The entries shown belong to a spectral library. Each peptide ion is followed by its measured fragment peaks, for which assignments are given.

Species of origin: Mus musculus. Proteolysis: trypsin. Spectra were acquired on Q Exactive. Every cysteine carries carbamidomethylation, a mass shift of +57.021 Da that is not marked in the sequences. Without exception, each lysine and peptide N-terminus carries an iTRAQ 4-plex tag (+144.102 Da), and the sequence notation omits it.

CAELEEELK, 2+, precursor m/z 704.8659
picco 102.055: 4 <immonium E>
picco 104.053: 5
picco 110.071: 9
picco 120.081: 3
picco 133.061: 5
picco 136.076: 6
picco 145.108: 29 <cleaved tag>
picco 145.114: 3
picco 158.092: 8
picco 163.120: 3
picco 174.058: 5
picco 175.119: 32
picco 195.076: 5
picco 210.041: 4
picco 213.087: 10
picco 227.066: 3
picco 228.182: 6
picco 230.113: 15
picco 230.199: 5
picco 243.134: 3
picco 244.093: 6
picco 245.077: 13
picco 249.160: 3
picco 258.193: 9
picco 259.092: 3
picco 266.150: 3
picco 267.109: 4
picco 267.153: 4
picco 271.176: 11
picco 274.153: 3
picco 274.188: 4 <y1-NH3>
picco 276.150: 4
picco 277.144: 14 <a1>
picco 288.203: 100
picco 289.132: 3
picco 291.215: 60 <y1>
picco 303.100: 3
picco 305.140: 16 <b1>
picco 361.118: 5
picco 366.091: 4
picco 371.166: 3
picco 374.157: 36
picco 376.180: 6 <b2>
picco 386.205: 4
picco 389.234: 3
picco 390.283: 31
picco 402.246: 3
picco 403.229: 5
picco 404.299: 26 <y2>
picco 405.262: 14
picco 418.128: 9
picco 423.113: 3
picco 448.306: 6
picco 453.779: 5
picco 460.217: 4
picco 460.273: 3
picco 473.225: 4
picco 474.225: 7
picco 476.299: 30
picco 477.228: 7 <a3>
picco 477.292: 3
picco 478.298: 7
picco 505.219: 28 <b3>
picco 505.311: 4
picco 515.332: 6 <y3-H2O>
picco 517.274: 4
picco 518.304: 6
picco 533.341: 9 <y3>
picco 590.312: 5 <a4>
picco 618.303: 9 <b4>
picco 619.356: 5
picco 633.313: 3
picco 634.352: 5
picco 637.846: 3
picco 638.339: 5
picco 644.375: 4 <y4-H2O>
picco 646.852: 4
picco 662.384: 11 <y4>
picco 687.319: 3
picco 695.857: 5 <precursor-H2O++>
picco 747.347: 9 <b5>
picco 762.449: 3
picco 773.416: 3 <y5-H2O>
picco 774.377: 4
picco 775.368: 3
picco 791.427: 10 <y5>
picco 868.462: 3
picco 876.387: 8 <b6>
picco 886.395: 3
picco 903.417: 5
picco 904.512: 9 <y6>
picco 910.425: 3
picco 1005.429: 8 <b7>
picco 1018.443: 13
picco 1033.552: 3 <y7>
picco 1104.597: 10 <y8>
picco 1131.568: 3
picco 1246.604: 5
picco 1263.603: 9
picco 1264.611: 22
Reliability: confident

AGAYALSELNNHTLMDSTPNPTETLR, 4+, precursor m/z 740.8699
picco 102.055: 3 <immonium E>
picco 110.071: 15 <immonium H>
picco 120.081: 6
picco 125.071: 4
picco 136.076: 13 <immonium Y>
picco 145.109: 7 <cleaved tag>
picco 158.092: 4 <y1-NH3>
picco 167.081: 13
picco 171.113: 6 <internal TP-CO>
picco 175.119: 20 <y1>
picco 181.097: 3 <internal TP-H2O>
picco 184.108: 10 <internal PN-CO>
picco 187.144: 4 <internal TL-CO>
picco 188.152: 3 <a1>
picco 195.076: 3
picco 199.108: 4 <internal TP>
picco 212.103: 39 <internal PN>
picco 215.139: 4 <internal TL>
picco 216.146: 3 <b1>
picco 217.082: 3 <internal SE>
picco 222.124: 3
picco 239.114: 5 <internal HT>
picco 263.105: 4
picco 271.176: 3 <y2-NH3>
picco 273.168: 3 <b2>
picco 274.187: 3
picco 281.051: 3
picco 282.145: 3
picco 288.203: 4 <y2>
picco 291.215: 10
picco 299.061: 3
picco 316.210: 7 <a3>
picco 320.127: 3
picco 327.130: 3
picco 328.150: 3 <internal PTE>
picco 344.205: 23 <b3>
picco 358.700: 15 <y6++>
picco 389.250: 11 <y3>
picco 398.696: 6
picco 434.215: 8
picco 464.248: 8 <y8++>
picco 470.181: 3
picco 479.274: 10 <a4>
picco 500.283: 4 <y4-H2O>
picco 507.268: 30 <b4>
picco 518.293: 11 <y4>
picco 528.327: 3
picco 550.311: 4 <a5>
picco 578.306: 46 <b5>
picco 598.264: 3
picco 601.335: 4 <y5-H2O>
picco 616.321: 12
picco 619.342: 21 <y5>
picco 626.394: 3
picco 663.395: 5 <a6>
picco 670.842: 4
picco 672.366: 3
picco 679.354: 7
picco 691.389: 24 <b6>
picco 693.348: 12 <b12++>
picco 698.382: 8 <y6-H2O>
picco 699.369: 6 <y6-NH3>
picco 713.346: 4
picco 716.394: 100 <y6>
picco 720.872: 5
picco 721.364: 5
picco 721.862: 9
picco 726.354: 5
picco 729.403: 3
picco 729.875: 6
picco 734.363: 3
picco 734.870: 16 <b13-H2O++>
picco 743.875: 22 <b13++>
picco 760.413: 6 <b7-H2O>
picco 777.411: 3
picco 778.421: 9 <b7>
picco 786.422: 4
picco 791.408: 7 <b14-H2O++>
picco 796.356: 3
picco 800.416: 6 <b14++>
picco 813.412: 5 <y7-NH3>
picco 819.453: 8
picco 830.436: 19 <y7>
picco 841.407: 11
picco 857.431: 3
picco 883.462: 3
picco 889.451: 8 <b8-H2O>
picco 907.466: 13 <b8>
picco 909.460: 4
picco 910.468: 6 <y8-NH3>
picco 914.944: 4 <b16-NH3++>
picco 923.449: 8 <b16++>
picco 927.490: 55 <y8>
picco 948.465: 4
picco 957.960: 5 <b17-H2O++>
picco 983.447: 3
picco 1020.546: 6 <b9>
picco 1134.588: 5 <b10>
picco 1248.631: 9 <b11>
picco 1338.619: 3
Reliability: confident

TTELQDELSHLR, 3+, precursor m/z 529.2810
picco 101.071: 12 <immonium Q>
picco 102.055: 10 <immonium E>
picco 110.071: 10 <immonium H>
picco 119.049: 4
picco 120.081: 6
picco 136.076: 100
picco 145.108: 11 <cleaved tag>
picco 173.128: 10
picco 175.119: 29 <y1>
picco 195.076: 5
picco 197.128: 4
picco 212.103: 13
picco 213.135: 8 <y3++>
picco 225.098: 8
picco 227.067: 4
picco 227.102: 4
picco 244.093: 5
picco 245.077: 4
picco 246.156: 9 <b1>
picco 256.650: 7 <y4++>
picco 258.193: 5
picco 271.176: 4 <y2-NH3>
picco 274.152: 6
picco 288.203: 12 <y2>
picco 291.215: 42
picco 304.698: 8
picco 313.150: 4
picco 313.212: 4
picco 313.704: 6
picco 318.688: 6
picco 332.686: 11
picco 338.182: 6 <internal LSH>
picco 347.204: 5 <b2>
picco 357.262: 17
picco 368.705: 4 <y6-H2O++>
picco 388.267: 4
picco 400.221: 5
picco 410.246: 8
picco 414.217: 7
picco 416.227: 4
picco 416.262: 9
picco 420.256: 5
picco 422.255: 56
picco 425.261: 13 <y3>
picco 428.256: 24
picco 430.243: 6
picco 432.220: 7
picco 437.262: 5
picco 448.252: 8 <a3>
picco 449.737: 5
picco 456.331: 30
picco 458.237: 5 <b3-H2O>
picco 474.207: 5
picco 474.244: 4
picco 476.211: 50
picco 476.248: 60 <b3>
picco 495.267: 5 <y4-NH3>
picco 501.315: 5
picco 503.300: 4
picco 507.741: 5
picco 512.294: 53 <y4>
picco 525.352: 15
picco 535.340: 15
picco 543.363: 14
picco 561.337: 5 <a4>
picco 587.387: 12
picco 589.332: 32 <b4>
picco 606.358: 8
picco 608.395: 7
picco 611.280: 11
picco 620.362: 4
picco 622.372: 23
picco 625.378: 30 <y5>
picco 626.399: 17
picco 637.271: 5
picco 639.275: 49
picco 644.410: 6
picco 661.437: 5
picco 664.364: 3
picco 686.456: 5
picco 717.392: 7 <b5>
picco 736.409: 9 <y6-H2O>
picco 754.415: 16 <y6>
picco 757.490: 4
picco 772.469: 11
picco 774.343: 11
picco 785.435: 5
picco 801.448: 5
picco 802.338: 24
picco 815.393: 7 <b6-NH3>
picco 832.417: 19 <b6>
picco 855.508: 17
picco 869.448: 29 <y7>
picco 914.532: 6
picco 920.558: 4
picco 944.436: 4 <b7-NH3>
picco 961.462: 7 <b7>
picco 980.482: 6 <y8-NH3>
picco 997.505: 6 <y8>
picco 1034.419: 5
Reliability: confident

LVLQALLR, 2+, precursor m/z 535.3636
picco 110.071: 3
picco 112.087: 2 <immonium R-NH3>
picco 120.081: 3
picco 136.076: 3
picco 144.106: 1
picco 145.108: 25 <cleaved tag>
picco 145.114: 3
picco 156.113: 2
picco 157.108: 1 <y1-H2O>
picco 158.092: 4 <y1-NH3>
picco 175.119: 30 <y1>
picco 185.092: 1
picco 185.128: 1 <internal AL>
picco 185.165: 2 <internal VL-CO>
picco 199.180: 2 <internal LL-CO>
picco 200.103: 1 <internal QA>
picco 201.123: 1
picco 213.160: 3 <internal VL>
picco 227.175: 1 <internal LL>
picco 230.198: 11 <a1>
picco 242.150: 4 <internal LQ>
picco 258.193: 24 <b1>
picco 263.084: 3
picco 271.176: 6 <y2-NH3>
picco 272.172: 1
picco 281.051: 3
picco 288.203: 3 <y2>
picco 291.215: 14
picco 296.160: 1
picco 298.212: 1 <internal ALL>
picco 299.062: 2
picco 299.705: 2
picco 313.187: 8 <internal LQA>
picco 329.266: 3 <a2>
picco 335.224: 1
picco 341.181: 1
picco 341.218: 3 <internal VLQ>
picco 344.204: 2
picco 357.262: 16 <b2>
picco 374.279: 1
picco 384.260: 4 <y3-NH3>
picco 388.269: 1
picco 395.229: 1
picco 397.281: 1
picco 398.276: 1
picco 401.287: 3 <y3>
picco 404.299: 4
picco 405.123: 1
picco 409.244: 1
picco 412.255: 5 <internal VLQA>
picco 415.036: 2
picco 426.270: 4 <internal LQAL>
picco 427.242: 2
picco 442.351: 3 <a3>
picco 445.251: 2
picco 455.299: 2 <y4-NH3>
picco 470.346: 11 <b3>
picco 472.324: 12 <y4>
picco 477.224: 3
picco 487.372: 3
picco 497.345: 1
picco 507.305: 1
picco 508.313: 1
picco 520.150: 1
picco 525.339: 5
picco 526.852: 2 <precursor-NH3++>
picco 558.336: 1
picco 570.407: 1 <a4>
picco 582.372: 2
picco 583.356: 5 <y5-NH3>
picco 588.325: 1
picco 598.405: 13 <b4>
picco 600.383: 22 <y5>
picco 606.266: 4
picco 638.424: 2
picco 669.442: 20 <b5>
picco 673.363: 14
picco 696.440: 2 <y6-NH3>
picco 701.410: 1
picco 705.335: 7
picco 713.467: 46 <y6>
picco 754.527: 1 <a6>
picco 782.526: 4 <b6>
picco 786.449: 3
picco 788.441: 3
picco 795.511: 2 <y7-NH3>
picco 812.535: 71 <y7>
picco 818.421: 2
picco 885.495: 1
picco 908.594: 3
picco 925.619: 100
Reliability: confident

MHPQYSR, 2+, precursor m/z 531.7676
picco 110.072: 27 <immonium H>
picco 112.087: 3 <immonium R-NH3>
picco 113.071: 1
picco 130.062: 1
picco 136.076: 4 <immonium Y>
picco 145.109: 44 <cleaved tag>
picco 157.109: 1 <y1-H2O>
picco 158.093: 9 <y1-NH3>
picco 175.119: 34 <y1>
picco 198.124: 5 <internal PQ-CO>
picco 202.119: 2
picco 216.183: 3
picco 217.109: 1
picco 223.108: 1 <internal YS-CO>
picco 226.119: 31 <internal PQ>
picco 229.119: 1
picco 235.120: 7 <internal HP>
picco 241.083: 3
picco 244.178: 3
picco 245.125: 6 <y2-NH3>
picco 248.105: 1
picco 248.155: 14 <a1>
picco 251.103: 2 <internal YS>
picco 252.081: 2
picco 259.093: 3
picco 262.152: 5 <y2>
picco 264.100: 1
picco 264.134: 2 <internal QY-CO>
picco 264.148: 3
picco 269.107: 5
picco 269.125: 2
picco 276.150: 19 <b1>
picco 287.136: 2
picco 292.130: 2 <internal QY>
picco 304.162: 15
picco 305.667: 3
picco 319.664: 4 <b4++>
picco 325.667: 5 <y5++>
picco 344.161: 1
picco 345.168: 9
picco 361.188: 1
picco 363.178: 1 <internal HPQ>
picco 365.182: 1
picco 370.125: 2
picco 373.221: 3
picco 376.678: 2
picco 385.191: 5 <y6-H2O++>
picco 385.215: 8 <a2>
picco 388.136: 1
picco 389.183: 12 <internal PQY>
picco 394.197: 5 <y6++>
picco 398.168: 2
picco 408.188: 8 <y3-NH3>
picco 413.210: 11 <b2>
picco 425.215: 8 <y3>
picco 433.205: 4
picco 458.204: 3
picco 471.211: 1
picco 474.271: 1
picco 475.232: 2
picco 476.214: 4 <internal PQYS>
picco 493.242: 3
picco 494.220: 3
picco 502.265: 5
picco 518.237: 2
picco 523.255: 1 <precursor-NH3++>
picco 535.264: 1 <y4-H2O>
picco 536.247: 3 <y4-NH3>
picco 553.275: 8 <y4>
picco 562.249: 4
picco 590.295: 4
picco 598.265: 1
picco 603.315: 1
picco 613.274: 2
picco 615.290: 2
picco 616.276: 4
picco 631.308: 6
picco 632.317: 7 <y5-H2O>
picco 633.301: 14 <y5-NH3>
picco 638.322: 3 <b4>
picco 650.328: 100 <y5>
picco 691.291: 5
picco 709.345: 1
picco 752.350: 3
picco 760.352: 3
picco 769.377: 4 <y6-H2O>
picco 770.368: 4
picco 787.387: 27 <y6>
picco 802.323: 2
picco 820.335: 11
picco 900.418: 1
picco 901.406: 2
picco 918.428: 32
picco 919.417: 30
picco 929.414: 1
Reliability: confident